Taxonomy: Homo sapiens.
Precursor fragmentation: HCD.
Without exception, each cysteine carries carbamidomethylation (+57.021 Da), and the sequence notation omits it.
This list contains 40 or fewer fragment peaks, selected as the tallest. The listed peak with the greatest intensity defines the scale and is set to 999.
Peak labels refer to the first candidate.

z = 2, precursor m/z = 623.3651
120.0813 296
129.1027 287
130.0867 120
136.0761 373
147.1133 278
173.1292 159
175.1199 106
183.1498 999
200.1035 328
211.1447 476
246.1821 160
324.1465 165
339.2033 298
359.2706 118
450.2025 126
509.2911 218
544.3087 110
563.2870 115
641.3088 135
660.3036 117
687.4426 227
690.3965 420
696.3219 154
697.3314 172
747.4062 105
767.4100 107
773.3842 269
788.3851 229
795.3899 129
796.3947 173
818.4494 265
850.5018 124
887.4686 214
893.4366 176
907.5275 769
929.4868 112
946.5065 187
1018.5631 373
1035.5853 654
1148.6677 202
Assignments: 147.1133 -> y1, 246.1821 -> y2, 359.2706 -> y3, 687.4426 -> y6, 850.5018 -> y7, 907.5275 -> y8, 1035.5853 -> y9, 1148.6677 -> y10, 211.1447 -> b2, 339.2033 -> b3, 887.4686 -> b8, 129.1027 -> y1-H2O, 130.0867 -> y1-NH3, 1018.5631 -> y9-NH3, 509.2911 -> y9-H2O 2+, 183.1498 -> a2, 450.2025 -> int QGYT, 136.0761 -> Y immonium
What it could be:
#1 PLQGYTQVLVK	firm
Precursor mass error: +2.2 ppm
Matched intensity: 60%
Cleavages seen: 8 of 10
From protein: V-set and immunoglobulin domain-containing protein 4 (VSIG4, Q9Y279)
Residues: 45-55
Taxon: Homo sapiens